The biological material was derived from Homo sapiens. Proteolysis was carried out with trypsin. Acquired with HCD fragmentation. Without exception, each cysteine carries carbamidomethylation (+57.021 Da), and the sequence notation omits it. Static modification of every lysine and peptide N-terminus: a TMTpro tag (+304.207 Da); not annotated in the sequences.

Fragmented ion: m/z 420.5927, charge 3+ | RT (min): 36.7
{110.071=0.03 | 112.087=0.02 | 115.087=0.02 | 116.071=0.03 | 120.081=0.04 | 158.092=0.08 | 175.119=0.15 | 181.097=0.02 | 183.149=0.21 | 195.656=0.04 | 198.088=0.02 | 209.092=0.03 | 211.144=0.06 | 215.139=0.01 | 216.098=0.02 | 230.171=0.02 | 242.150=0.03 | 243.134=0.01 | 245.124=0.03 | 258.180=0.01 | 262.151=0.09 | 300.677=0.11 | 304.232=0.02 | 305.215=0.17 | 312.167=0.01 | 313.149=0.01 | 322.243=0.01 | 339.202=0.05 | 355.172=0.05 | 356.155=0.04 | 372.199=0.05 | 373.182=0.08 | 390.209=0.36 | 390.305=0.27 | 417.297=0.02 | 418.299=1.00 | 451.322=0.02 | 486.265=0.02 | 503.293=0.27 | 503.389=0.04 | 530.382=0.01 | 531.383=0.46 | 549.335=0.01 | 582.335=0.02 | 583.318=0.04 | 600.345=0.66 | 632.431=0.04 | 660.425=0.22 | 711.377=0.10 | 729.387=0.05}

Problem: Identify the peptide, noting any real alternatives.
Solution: {"IIEPIQSR": "confident, 99%"}

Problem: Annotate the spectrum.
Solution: immonium R-NH3 at 112.09, y1-NH3 at 158.09, y1 at 175.12, internal PI-CO at 183.15, internal QS-H2O at 198.09, internal PI at 211.14, internal IE-CO at 215.14, internal QS at 216.10, internal IQ at 242.15, internal IE at 243.13, y2-NH3 at 245.12, y2 at 262.15, y5^2 at 300.68, tag ion at 305.22, internal PIQ at 339.20, y3-H2O at 372.20, y3-NH3 at 373.18, y3 at 390.21, a1 at 390.31, b1 at 418.30, y4-NH3 at 486.27, y4 at 503.29, a2 at 503.39, b2 at 531.38, y5-H2O at 582.34, y5-NH3 at 583.32, y5 at 600.35, a3 at 632.43, b3 at 660.43, y6-H2O at 711.38, y6 at 729.39

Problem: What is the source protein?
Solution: Replication factor C subunit 2 (RFC2, P35250), residues 177 to 184.

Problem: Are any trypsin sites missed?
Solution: None present.

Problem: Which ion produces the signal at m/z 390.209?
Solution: You are looking at y3 at m/z 390.209, which corresponds to the last 3 residues (QSR), charge 1+.